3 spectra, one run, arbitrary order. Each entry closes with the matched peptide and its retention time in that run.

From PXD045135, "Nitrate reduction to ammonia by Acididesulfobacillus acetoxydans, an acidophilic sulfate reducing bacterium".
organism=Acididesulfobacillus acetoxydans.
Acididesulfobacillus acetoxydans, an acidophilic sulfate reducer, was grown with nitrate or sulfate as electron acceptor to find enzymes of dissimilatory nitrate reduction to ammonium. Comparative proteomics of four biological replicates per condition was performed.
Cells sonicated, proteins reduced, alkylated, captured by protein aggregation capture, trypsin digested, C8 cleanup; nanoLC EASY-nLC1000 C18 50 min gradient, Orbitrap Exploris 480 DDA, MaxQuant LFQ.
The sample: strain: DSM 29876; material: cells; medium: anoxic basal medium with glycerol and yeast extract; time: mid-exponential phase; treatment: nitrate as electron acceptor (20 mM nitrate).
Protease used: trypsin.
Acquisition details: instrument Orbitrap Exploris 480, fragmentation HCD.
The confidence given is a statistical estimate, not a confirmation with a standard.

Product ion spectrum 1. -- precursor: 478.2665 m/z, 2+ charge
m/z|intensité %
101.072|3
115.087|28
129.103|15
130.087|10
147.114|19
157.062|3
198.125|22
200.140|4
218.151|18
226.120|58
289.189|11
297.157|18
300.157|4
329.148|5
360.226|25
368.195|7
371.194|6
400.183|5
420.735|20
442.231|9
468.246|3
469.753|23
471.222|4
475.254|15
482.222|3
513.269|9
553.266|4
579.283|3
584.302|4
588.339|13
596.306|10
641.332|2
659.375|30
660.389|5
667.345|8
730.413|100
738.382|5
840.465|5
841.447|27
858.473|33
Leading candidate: PQAALDAAAK (99%)
Interpreted peaks: 730.413: y8, 226.120: b2, 858.473: y9, 659.375: y7, 841.447: y9-NH3, 360.226: y4, 469.753: precursor-NH3++, 198.125: a2, 420.735: y9-H2O++, 147.114: y1, 218.151: y2, 297.157: b3, 475.254: y5, 129.103: y1-H2O, 588.339: y6, 289.189: y3, 596.306: b6, 130.087: y1-NH3, 667.345: b7, 368.195: b4, 371.194: int. AALD, 840.465: y9-H2O, 329.148: int. DAAA, 738.382: b8, 300.157: int. ALD, 200.140: y2-H2O, 101.072: immonium Q, 579.283: b6-NH3
tR = 13.7 min

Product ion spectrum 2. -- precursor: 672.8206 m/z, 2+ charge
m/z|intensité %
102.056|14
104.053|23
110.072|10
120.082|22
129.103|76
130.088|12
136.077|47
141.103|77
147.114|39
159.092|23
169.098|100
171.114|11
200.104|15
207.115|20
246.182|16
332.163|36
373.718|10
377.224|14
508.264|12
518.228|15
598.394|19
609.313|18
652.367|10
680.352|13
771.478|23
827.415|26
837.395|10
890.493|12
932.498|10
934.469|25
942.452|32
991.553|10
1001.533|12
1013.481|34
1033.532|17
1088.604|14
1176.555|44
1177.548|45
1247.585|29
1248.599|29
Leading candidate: PAYADFATMMVK (99%)
Interpreted peaks: 169.098: b2, 141.103: a2, 129.103: y1-H2O, 136.077: immonium Y, 1177.548: y10 M+1, 1176.555: y10, 147.114: y1, 332.163: b3, 1013.481: y9, 942.452: y8, 1247.585: y11, 1248.599: y11 M+1, 827.415: y7, 104.053: immonium M, 120.082: immonium F, 609.313: y5, 246.182: y2, 518.228: b5, 377.224: y3, 680.352: y6, 508.264: y4, 130.088: y1-NH3
tR = 32.1 min

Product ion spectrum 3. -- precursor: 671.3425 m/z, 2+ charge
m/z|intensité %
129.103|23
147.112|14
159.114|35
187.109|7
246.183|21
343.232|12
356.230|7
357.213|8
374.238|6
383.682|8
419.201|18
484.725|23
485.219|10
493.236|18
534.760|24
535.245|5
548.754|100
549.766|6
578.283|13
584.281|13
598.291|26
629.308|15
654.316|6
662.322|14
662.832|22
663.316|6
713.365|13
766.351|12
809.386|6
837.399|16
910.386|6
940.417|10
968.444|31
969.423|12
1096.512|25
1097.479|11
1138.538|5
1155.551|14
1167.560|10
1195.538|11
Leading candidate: SVGGGRDHAMQVK (99%)
Interpreted peaks: 548.754: b11++, 159.114: a2, 968.444: b10, 598.291: b12++, 1096.512: b11, 484.725: b10++, 129.103: y1-H2O, 662.832: precursor-NH3++, 246.183: y2, 419.201: b9++, 837.399: b9, 629.308: b7, 1155.551: y11, 662.322: precursor-H2O++, 147.112: y1, 578.283: y11++, 713.365: y6, 766.351: b8, 383.682: b8++, 357.213: y3-NH3, 356.230: y3-H2O, 187.109: b2, 374.238: y3, 1138.538: y11-NH3
tR = 8.7 min